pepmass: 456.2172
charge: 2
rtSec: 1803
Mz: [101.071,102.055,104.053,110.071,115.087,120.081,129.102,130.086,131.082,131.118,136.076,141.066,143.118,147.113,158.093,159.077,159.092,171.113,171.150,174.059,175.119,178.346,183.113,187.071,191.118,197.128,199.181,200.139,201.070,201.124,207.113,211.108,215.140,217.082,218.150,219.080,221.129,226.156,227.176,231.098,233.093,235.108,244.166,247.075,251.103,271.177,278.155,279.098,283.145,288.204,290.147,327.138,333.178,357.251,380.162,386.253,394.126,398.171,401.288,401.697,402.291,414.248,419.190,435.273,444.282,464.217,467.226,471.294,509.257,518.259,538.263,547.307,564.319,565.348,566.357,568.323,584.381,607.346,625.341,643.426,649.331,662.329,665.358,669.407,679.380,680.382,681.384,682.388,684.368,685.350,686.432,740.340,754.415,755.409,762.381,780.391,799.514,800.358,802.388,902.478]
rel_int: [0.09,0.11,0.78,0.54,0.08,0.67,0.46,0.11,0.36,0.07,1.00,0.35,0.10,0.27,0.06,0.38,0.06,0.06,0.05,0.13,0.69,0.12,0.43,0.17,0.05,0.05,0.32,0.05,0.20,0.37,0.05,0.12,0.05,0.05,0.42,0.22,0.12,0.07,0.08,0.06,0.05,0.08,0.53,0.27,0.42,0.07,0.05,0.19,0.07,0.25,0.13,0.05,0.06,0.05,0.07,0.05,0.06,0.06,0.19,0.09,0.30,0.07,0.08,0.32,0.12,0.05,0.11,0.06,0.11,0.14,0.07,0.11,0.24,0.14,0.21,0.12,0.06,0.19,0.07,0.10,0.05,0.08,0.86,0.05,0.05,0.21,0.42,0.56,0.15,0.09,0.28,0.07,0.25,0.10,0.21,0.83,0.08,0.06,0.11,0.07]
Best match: MDTEFLR
Estimated confidence: firm, 99%
Alternative assignments: none
Elemental formula: C39H62N10O13S
Calculated mass: 910.4219 Da
Precursor mass error: -2.2 ppm
Share of listed intensity explained: 29%
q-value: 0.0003
Precursor neutral mass: 910.420 Da
Interpreted peaks:
102.055: imm(E)
104.053: imm(M)
120.081: imm(F)
158.093: y1-NH3
175.119: y1
219.080: a2
247.075: b2
271.177: y2-NH3
288.204: y2
435.273: y3
564.319: y4
665.358: y5
762.381: y6-H2O
780.391: y6
Probably mixed in: SAFYSLPK [z=2] - y1 147.113, b2 159.077, y2 244.166, y3 357.251, y4 444.282, y5 607.346, y6 754.415

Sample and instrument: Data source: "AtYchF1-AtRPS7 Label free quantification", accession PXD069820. Organism of origin: Arabidopsis thaliana. Enzyme: trypsin. Instrument: Orbitrap Fusion Lumos (fragmentation by HCD).